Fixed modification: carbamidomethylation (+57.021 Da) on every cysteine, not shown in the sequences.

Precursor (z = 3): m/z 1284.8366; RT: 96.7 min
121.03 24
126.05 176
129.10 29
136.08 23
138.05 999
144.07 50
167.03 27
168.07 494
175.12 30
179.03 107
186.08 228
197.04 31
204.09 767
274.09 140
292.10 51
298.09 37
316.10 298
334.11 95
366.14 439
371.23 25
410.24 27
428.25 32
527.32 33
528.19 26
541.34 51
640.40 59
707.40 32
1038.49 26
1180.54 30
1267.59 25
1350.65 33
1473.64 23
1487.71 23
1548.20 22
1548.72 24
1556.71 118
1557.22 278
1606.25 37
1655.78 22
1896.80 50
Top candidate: unidentified
Observed mass: 3851.488 Da

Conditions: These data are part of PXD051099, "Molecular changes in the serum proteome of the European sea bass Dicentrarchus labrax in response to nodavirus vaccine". The sample derives from Dicentrarchus labrax. Experimental condition: material: blood serum. Enzyme used for proteolysis: trypsin. MS/MS acquired on Orbitrap Exploris 480.